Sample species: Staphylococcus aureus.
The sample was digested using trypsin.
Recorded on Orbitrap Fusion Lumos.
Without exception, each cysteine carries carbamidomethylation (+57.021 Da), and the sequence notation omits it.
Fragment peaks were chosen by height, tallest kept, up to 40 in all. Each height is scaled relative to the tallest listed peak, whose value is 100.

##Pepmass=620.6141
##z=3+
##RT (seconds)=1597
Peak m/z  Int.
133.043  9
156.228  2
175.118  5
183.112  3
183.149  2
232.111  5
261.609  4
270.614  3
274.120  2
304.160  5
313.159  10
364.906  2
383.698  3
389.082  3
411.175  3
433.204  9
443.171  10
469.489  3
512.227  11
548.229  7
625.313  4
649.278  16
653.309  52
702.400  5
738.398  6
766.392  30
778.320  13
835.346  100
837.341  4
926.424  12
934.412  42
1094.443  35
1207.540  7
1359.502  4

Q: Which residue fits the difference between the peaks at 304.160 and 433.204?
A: With a residue mass of 129.043, glutamate (E) matches the gap of 129.044.

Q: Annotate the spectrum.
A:
y1 +R 175.118
y2 +E 304.160
y3 +E 433.204
y4 +D 548.229
y5 +T 649.278
y6 +E 778.320
y7 +G 835.346
y8 +V 934.412
y9 +C 1094.443
y10 +I 1207.540
b4 443.171
b5^2 +P 270.614
b6 +I 653.309
b7 +I 766.392
b7^2 383.698
b8 +C 926.424
b5-H2O^2 261.609
a6 625.313
a7 738.398
int. IC 274.120
imm C(cam) 133.043

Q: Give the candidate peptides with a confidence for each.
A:
1) HGM[+15.9949]TPIICVGETDEER - 99%

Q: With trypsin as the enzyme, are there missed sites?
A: There are none.